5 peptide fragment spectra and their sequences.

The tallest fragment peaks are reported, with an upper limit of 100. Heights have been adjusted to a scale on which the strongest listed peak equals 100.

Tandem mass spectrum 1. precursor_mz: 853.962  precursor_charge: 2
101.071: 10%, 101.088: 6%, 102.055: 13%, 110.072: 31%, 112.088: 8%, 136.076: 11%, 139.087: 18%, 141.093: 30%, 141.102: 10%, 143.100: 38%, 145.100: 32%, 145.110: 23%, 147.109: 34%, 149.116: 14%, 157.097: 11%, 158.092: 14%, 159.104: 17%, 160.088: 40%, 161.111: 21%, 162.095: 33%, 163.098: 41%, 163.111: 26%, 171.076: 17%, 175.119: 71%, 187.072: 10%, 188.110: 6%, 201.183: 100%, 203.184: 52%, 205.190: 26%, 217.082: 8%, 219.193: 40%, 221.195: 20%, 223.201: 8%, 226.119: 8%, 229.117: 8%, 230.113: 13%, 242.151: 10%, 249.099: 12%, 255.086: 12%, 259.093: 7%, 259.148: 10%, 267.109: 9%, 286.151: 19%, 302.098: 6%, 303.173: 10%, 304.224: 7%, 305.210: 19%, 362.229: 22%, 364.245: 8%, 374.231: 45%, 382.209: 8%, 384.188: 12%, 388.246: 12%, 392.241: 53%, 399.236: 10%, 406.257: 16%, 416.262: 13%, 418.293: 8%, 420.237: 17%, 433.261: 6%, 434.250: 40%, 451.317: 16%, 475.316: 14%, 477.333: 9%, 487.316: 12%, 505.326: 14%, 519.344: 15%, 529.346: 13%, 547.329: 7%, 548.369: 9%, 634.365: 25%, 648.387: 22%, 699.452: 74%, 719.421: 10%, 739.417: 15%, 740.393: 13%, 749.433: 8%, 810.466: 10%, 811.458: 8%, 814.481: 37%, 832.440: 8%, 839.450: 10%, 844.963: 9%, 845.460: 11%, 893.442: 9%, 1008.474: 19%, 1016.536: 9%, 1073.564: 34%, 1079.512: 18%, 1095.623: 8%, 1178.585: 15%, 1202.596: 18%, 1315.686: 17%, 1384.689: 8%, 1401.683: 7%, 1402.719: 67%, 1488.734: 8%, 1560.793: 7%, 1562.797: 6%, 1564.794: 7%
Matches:
1) [iTRAQ8plex]-SLEGSDDAVLLQR (secure)
What each peak is: 175.119 [y1] | 303.173 [y2] | 416.262 [y3] | 529.346 [y4] | 699.452 [y6] | 814.481 [y7] | 1016.536 [y9] | 1073.564 [y10] | 1202.596 [y11] | 1315.686 [y12] | 392.241 [b1] | 505.326 [b2] | 634.365 [b3] | 893.442 [b6] | 1008.474 [b7] | 1079.512 [b8] | 1178.585 [b9] | 158.092 [y1-NH3] | 286.151 [y2-NH3] | 399.236 [y3-NH3] | 487.316 [b2-H2O] | 364.245 [a1] | 477.333 [a2] | 844.963 [prec-H2O++] | 845.460 [prec-NH3++] | 302.098 [DDA internal] | 101.071 [Imm-Q] | 102.055 [Imm-E] | 112.088 [Imm-R-NH3] | 305.210 [cleaved tag]

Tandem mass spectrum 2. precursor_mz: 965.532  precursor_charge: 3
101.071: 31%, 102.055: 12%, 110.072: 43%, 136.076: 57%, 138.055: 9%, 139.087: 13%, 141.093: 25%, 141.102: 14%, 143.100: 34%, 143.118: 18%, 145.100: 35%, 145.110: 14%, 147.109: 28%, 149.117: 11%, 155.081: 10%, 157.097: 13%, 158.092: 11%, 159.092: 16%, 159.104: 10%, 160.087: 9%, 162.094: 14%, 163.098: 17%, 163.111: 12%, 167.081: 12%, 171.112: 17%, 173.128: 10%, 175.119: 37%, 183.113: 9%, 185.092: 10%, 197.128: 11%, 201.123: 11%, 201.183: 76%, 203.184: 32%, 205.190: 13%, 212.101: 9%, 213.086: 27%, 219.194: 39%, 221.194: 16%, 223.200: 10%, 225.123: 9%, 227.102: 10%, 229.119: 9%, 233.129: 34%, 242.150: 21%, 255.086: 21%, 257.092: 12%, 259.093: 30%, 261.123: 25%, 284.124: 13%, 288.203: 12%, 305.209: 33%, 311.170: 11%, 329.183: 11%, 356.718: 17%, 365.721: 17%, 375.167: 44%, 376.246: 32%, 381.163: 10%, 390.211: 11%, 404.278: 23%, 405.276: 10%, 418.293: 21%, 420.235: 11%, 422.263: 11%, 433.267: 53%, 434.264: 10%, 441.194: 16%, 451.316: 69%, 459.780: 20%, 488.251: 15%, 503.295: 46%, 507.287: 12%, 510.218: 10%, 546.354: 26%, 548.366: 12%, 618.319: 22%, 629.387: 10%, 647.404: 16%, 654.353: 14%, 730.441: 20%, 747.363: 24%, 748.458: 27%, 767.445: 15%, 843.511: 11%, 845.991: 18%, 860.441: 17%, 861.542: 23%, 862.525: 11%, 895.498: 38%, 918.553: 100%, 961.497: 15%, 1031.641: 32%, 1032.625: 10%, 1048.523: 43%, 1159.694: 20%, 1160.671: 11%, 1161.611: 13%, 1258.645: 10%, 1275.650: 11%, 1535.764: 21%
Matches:
1) [iTRAQ8plex]-QLTTLGIQLSPYNLSTLEDLNTR (secure)
What each peak is: 175.119 [y1] | 390.211 [y3] | 503.295 [y4] | 618.319 [y5] | 747.363 [y6] | 860.441 [y7] | 961.497 [y8] | 1048.523 [y9] | 1161.611 [y10] | 1275.650 [y11] | 1535.764 [y13] | 433.267 [b1] | 546.354 [b2] | 647.404 [b3] | 748.458 [b4] | 861.542 [b5] | 918.553 [b6] | 1031.641 [b7] | 1159.694 [b8] | 158.092 [y1-NH3] | 1258.645 [y11-NH3] | 629.387 [b3-H2O] | 730.441 [b4-H2O] | 843.511 [b5-H2O] | 405.276 [a1] | 311.170 [QLS-H2O internal] | 329.183 [QLS internal] | 375.167 [PYN internal] | 488.251 [PYNL internal] | 101.071 [Imm-Q] | 102.055 [Imm-E] | 136.076 [Imm-Y]

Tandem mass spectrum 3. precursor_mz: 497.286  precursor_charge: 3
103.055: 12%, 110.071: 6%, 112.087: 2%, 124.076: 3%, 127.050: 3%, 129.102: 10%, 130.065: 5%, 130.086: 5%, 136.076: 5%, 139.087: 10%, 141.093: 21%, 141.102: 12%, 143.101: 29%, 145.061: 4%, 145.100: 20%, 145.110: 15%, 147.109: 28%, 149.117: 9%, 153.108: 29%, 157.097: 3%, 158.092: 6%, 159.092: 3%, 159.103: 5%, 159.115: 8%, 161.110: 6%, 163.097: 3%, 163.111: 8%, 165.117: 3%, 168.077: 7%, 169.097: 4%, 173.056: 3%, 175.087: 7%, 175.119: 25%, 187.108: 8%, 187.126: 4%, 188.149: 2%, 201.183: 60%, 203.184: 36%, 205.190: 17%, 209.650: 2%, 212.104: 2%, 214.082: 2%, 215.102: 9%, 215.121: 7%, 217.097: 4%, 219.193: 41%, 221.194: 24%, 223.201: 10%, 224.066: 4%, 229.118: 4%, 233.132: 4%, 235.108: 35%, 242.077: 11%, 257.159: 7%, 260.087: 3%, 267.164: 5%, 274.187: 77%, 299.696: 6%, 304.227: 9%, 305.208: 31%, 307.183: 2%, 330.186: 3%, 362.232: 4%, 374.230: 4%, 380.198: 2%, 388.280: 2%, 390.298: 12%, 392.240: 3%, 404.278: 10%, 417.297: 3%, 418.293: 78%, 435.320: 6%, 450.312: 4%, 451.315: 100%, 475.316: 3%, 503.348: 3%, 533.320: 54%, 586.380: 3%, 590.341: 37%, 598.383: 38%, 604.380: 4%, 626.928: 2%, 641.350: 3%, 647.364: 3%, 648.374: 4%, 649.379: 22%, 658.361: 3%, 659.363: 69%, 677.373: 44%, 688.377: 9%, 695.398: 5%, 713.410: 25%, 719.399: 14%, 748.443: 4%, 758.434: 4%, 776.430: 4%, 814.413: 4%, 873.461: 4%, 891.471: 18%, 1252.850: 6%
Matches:
1) [iTRAQ8plex]-LDGSVDFK[iTRAQ8plex] selected as M+1 (probable)
2) [iTRAQ8plex]-LDNMNFK[iTRAQ8plex] (outside chance)
More than one sequence is compatible with the scan.
What each peak is for the leading candidate: 451.315 [y1] | 598.383 [y2] | 299.696 [y2++] | 713.410 [y3] | 418.293 [b1] | 533.320 [b2] | 590.341 [b3] | 677.373 [b4] | 891.471 [b6] | 695.398 [y3-H2O] | 659.363 [b4-H2O] | 758.434 [b5-H2O] | 873.461 [b6-H2O] | 390.298 [a1] | 649.379 [a4] | 242.077 [DGS-H2O internal] | 260.087 [DGS internal] | 305.208 [cleaved tag]

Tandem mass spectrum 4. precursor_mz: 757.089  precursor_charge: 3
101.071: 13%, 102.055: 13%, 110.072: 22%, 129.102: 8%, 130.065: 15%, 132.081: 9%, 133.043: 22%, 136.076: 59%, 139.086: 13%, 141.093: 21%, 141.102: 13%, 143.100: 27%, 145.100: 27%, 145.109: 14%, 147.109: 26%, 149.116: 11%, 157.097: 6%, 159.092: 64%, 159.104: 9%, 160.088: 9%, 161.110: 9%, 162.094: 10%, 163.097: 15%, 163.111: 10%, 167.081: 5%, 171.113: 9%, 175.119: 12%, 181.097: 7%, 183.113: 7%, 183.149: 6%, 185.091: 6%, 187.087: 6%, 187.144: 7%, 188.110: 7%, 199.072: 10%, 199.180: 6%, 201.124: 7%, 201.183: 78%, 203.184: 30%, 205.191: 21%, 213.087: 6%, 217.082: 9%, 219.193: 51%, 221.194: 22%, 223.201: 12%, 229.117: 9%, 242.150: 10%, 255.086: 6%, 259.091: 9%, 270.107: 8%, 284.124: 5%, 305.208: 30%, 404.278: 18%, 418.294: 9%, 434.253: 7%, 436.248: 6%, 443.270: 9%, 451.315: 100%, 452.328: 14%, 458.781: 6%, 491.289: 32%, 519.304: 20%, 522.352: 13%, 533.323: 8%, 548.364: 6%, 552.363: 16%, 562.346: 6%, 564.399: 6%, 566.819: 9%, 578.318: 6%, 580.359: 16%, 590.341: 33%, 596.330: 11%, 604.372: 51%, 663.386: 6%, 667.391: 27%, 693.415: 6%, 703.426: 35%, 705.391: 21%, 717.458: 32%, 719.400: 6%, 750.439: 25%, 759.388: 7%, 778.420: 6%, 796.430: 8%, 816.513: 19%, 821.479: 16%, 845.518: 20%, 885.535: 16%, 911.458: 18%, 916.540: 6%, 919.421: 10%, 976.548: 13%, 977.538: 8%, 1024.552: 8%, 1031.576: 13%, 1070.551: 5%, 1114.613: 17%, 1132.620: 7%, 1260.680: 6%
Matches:
1) [iTRAQ8plex]-WIIQADTLLDESEK[iTRAQ8plex] (secure)
What each peak is: 451.315 [y1] | 580.359 [y2] | 667.391 [y3] | 796.430 [y4] | 911.458 [y5] | 1024.552 [y6] | 491.289 [b1] | 604.372 [b2] | 717.458 [b3] | 845.518 [b4] | 916.540 [b5] | 1031.576 [b6] | 1132.620 [b7] | 562.346 [y2-H2O] | 778.420 [y4-H2O] | 1114.613 [b7-H2O] | 101.071 [Imm-Q] | 102.055 [Imm-E] | 159.092 [Imm-W] | 305.208 [cleaved tag]
Probably mixed in: [iTRAQ8plex]-VDAILC[Carbamidomethyl]VAGGWAGGNAK[iTRAQ8plex] (3+), giving 519.304 [b2] | 522.352 [y2] | 590.341 [b3] | 693.415 [y4] | 703.426 [b4] | 750.439 [y5] | 816.513 [b5] | 821.479 [y6] | 1260.680 [b10]

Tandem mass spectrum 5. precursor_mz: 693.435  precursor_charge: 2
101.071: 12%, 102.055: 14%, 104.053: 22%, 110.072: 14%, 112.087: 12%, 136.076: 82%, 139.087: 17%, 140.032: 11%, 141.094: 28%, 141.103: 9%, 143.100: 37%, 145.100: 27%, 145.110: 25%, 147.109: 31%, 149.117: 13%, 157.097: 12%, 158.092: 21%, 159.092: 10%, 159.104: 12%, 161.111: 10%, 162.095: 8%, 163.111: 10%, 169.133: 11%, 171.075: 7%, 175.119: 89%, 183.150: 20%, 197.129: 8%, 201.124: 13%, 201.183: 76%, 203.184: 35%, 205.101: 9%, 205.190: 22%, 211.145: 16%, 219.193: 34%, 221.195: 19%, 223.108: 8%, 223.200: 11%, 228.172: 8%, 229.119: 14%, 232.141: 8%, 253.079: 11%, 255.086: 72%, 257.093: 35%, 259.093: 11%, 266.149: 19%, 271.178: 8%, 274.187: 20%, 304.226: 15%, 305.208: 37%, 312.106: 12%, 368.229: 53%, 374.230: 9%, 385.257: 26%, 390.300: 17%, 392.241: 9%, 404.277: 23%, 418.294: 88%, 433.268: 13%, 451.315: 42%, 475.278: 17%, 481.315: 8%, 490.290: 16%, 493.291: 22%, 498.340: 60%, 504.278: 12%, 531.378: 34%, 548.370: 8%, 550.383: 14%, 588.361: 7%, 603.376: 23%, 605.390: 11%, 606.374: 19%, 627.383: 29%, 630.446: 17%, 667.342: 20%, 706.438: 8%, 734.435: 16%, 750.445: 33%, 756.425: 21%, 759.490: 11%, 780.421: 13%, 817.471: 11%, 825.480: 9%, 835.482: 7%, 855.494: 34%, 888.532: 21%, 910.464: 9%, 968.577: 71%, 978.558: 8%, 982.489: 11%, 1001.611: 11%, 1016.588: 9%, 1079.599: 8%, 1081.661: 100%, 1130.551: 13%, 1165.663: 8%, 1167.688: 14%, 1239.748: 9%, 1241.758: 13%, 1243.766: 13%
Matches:
1) [iTRAQ8plex]-LLVEELPLR (secure)
What each peak is: 175.119 [y1] | 385.257 [y3] | 498.340 [y4] | 627.383 [y5] | 756.425 [y6] | 855.494 [y7] | 968.577 [y8] | 418.294 [b1] | 531.378 [b2] | 630.446 [b3] | 759.490 [b4] | 888.532 [b5] | 1001.611 [b6] | 158.092 [y1-NH3] | 271.178 [y2-NH3] | 368.229 [y3-NH3] | 481.315 [y4-NH3] | 390.300 [a1] | 102.055 [Imm-E] | 112.087 [Imm-R-NH3]

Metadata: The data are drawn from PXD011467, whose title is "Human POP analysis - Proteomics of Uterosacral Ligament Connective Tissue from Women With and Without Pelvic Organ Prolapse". Species: Homo sapiens. Conditions of this sample: material: uterosacral ligament connective tissue. Digestion: trypsin. Spectrometer: Q Exactive.